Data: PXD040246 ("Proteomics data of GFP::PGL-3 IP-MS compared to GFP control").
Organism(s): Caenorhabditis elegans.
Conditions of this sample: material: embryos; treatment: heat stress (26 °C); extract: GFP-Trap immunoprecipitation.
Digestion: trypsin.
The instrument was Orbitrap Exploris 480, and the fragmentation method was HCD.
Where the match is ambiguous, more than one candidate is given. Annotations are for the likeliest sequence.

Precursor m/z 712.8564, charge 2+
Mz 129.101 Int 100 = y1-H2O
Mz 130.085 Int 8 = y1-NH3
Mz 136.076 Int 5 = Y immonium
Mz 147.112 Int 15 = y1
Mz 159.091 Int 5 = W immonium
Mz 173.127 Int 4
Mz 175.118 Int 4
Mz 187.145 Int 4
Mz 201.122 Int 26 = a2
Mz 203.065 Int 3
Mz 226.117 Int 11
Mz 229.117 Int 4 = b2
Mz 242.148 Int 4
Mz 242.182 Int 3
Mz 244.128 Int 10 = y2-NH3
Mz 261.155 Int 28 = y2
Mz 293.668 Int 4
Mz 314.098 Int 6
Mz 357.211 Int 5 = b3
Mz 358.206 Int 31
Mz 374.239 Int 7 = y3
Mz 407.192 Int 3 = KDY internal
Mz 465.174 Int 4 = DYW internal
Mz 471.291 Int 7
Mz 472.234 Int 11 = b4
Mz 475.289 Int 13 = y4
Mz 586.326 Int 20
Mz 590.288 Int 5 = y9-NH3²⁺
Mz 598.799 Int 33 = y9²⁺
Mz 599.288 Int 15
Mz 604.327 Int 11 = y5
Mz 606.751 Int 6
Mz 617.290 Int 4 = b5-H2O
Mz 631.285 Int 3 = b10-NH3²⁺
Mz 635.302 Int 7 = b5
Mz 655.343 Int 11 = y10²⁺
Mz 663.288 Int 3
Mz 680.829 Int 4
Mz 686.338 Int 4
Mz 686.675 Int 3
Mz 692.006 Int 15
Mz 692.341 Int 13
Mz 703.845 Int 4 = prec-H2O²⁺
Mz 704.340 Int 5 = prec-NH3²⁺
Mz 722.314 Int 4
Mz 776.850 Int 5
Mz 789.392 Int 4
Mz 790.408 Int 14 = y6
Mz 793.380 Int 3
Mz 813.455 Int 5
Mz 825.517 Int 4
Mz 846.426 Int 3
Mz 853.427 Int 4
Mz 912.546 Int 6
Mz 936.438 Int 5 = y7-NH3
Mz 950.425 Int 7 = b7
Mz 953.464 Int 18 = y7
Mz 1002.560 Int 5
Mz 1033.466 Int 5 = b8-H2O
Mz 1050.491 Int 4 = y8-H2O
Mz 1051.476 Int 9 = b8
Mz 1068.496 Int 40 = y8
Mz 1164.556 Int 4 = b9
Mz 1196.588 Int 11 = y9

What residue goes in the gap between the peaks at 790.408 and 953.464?
That is a gap of 163.056, so it matches tyrosine (Y) (residue mass 163.063).

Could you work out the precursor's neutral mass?
The calculation (m/z − 1.00728) × 2 returns 1423.698 Da.

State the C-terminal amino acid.
Lysine [K].

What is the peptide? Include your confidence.
DLKDYWETLNK
How sure: 99%

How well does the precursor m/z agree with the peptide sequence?
Against the calculated m/z of 712.8564, the error is -0.1 ppm.

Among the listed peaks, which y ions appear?
y1, y2, y3, y4, y5, y6, y7, y8, y9 and y10.

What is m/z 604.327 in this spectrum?
The signal at m/z 604.327 corresponds to y5, namely the last 5 residues (ETLNK), charge 1+.